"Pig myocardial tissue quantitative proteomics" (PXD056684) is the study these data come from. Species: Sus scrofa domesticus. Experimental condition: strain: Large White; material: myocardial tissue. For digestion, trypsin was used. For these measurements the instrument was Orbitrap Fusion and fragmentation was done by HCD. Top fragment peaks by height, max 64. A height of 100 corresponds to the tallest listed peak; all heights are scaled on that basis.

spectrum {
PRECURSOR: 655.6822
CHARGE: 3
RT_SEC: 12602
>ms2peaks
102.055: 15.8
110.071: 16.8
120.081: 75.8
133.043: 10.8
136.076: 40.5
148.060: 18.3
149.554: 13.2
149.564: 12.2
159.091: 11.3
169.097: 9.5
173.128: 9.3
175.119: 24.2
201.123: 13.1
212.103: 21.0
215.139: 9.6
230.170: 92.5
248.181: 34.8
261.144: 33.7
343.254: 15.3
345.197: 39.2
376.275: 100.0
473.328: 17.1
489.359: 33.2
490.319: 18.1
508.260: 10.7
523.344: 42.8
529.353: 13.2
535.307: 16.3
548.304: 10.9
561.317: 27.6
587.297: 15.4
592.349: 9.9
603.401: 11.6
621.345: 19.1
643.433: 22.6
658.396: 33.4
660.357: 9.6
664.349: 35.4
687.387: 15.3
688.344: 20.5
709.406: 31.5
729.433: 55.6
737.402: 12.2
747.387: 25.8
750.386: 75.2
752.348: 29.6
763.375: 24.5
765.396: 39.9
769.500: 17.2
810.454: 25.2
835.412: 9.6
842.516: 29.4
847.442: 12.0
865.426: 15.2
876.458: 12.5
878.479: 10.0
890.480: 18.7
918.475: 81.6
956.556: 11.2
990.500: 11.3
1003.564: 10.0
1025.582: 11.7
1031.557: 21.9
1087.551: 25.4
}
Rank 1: (+229.16)-ASFETLPNLSDLC(+57.02)LR, very strong
Mods: a TMT 6/10/11-plex tag on the N-terminus and carbamidomethylation on C13; Molecular formula: C83[13C]4H142N21[15N]O27S; Calculated mass: 1964.0240 Da; Intensity explained: 28%; Bond coverage: 9 of 14; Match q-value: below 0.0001
Interpreted peaks: 175.119 y1 | 561.317 y4 | 763.375 y6 | 876.458 y7 | 990.500 y8 | 1087.551 y9 | 535.307 b3 | 664.349 b4 | 765.396 b5 | 878.479 b6 | 747.387 b5-18 | 737.402 a5 | 102.055 imm E | 120.081 imm F | 133.043 imm C(cam) | 230.170 whole tag
Probably co-isolated: (+229.16)-NENTFLDLTVQQIEHLNK(+229.16), charge 4, m/z 654.36; its peaks: 376.275 y1 | 490.319 y2 | 587.297 b3 | 603.401 y3 | 688.344 b4 | 835.412 b5